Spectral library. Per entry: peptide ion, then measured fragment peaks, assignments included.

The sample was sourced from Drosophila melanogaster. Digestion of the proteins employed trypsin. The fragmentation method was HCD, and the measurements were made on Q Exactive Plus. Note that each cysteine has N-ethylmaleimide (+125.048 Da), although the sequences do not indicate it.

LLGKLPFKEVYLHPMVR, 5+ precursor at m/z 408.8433
144.081[12]
147.113[9]
165.102[10]
175.119[18] [y1]
186.124[30] [internal GK]
199.181[33] [a2]
201.124[8]
217.134[12]
251.644[47] [y4^2]
274.188[11] [y2]
281.197[15]
299.208[20] [internal LGK]
320.173[14] [y5^2]
399.221[9]
405.228[16] [y3]
412.292[14] [b4]
454.258[22]
454.510[11]
458.247[12] [y7^2]
478.304[29]
482.530[19]
482.781[28]
502.281[100] [y4]
505.943[37] [y12^3]
507.780[15] [y8^2]
543.638[13] [y13^3]
543.973[16] [y13^3 M+1]
572.304[10] [y9^2]
604.378[20]
605.341[24] [y15^3]
636.351[19] [y10^2]
636.852[19] [y10^2 M+1]
639.340[25] [y5]
668.376[12]
674.363[9]
752.424[12] [y6]
758.409[17] [y12^2]
877.482[8]
915.489[12] [y7]
1014.546[11]
Estimated confidence: high, 99%

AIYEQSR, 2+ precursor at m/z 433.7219
63.520[9]
63.521[61]
63.523[6]
70.066[23]
71.086[16]
72.082[18]
74.061[6]
75.812[5]
84.045[8] [imm E-18]
84.082[32]
85.102[11]
86.097[90] [imm L/I]
97.168[8]
97.171[9]
98.985[46]
101.071[9] [imm Q]
102.055[6] [imm E]
110.072[16]
112.087[6] [imm R-17]
120.081[6]
129.102[26]
130.087[7]
136.076[32] [imm Y]
147.113[14]
157.134[100] [a2]
175.119[14] [y1]
185.129[24] [b2]
208.953[16]
210.950[25]
233.132[8]
320.919[8]
333.167[5]
341.662[12] [y5^2]
361.027[5]
363.024[13]
390.211[20] [y3]
424.735[7]
519.253[17] [y4]
665.326[5]
682.316[70] [y5]
Estimated confidence: fairly high, 95%

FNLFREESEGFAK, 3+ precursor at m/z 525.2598
110.072[4]
115.087[4]
120.081[100] [imm F]
129.102[25] [y1-18]
130.086[10] [y1-17]
136.076[5]
143.082[4]
147.113[18] [y1]
159.113[6]
169.134[4]
173.129[3]
175.119[3]
183.077[8]
199.072[3]
200.103[12]
200.140[4] [y2-18]
201.124[3] [y2-17]
213.087[4]
215.139[3]
217.097[11]
218.150[12] [y2]
234.123[5] [a2]
245.092[8] [b2-17]
262.119[18] [b2]
275.208[4]
330.182[4]
422.239[5] [y4]
480.270[3]
480.762[4]
489.275[3]
507.274[3]
600.288[23] [y10^2]
638.314[4] [y6]
646.379[3]
656.830[42] [y11^2]
705.339[11]
713.852[23] [y12^2]
720.442[7]
759.462[3]
849.485[14]
Estimated confidence: high, 99%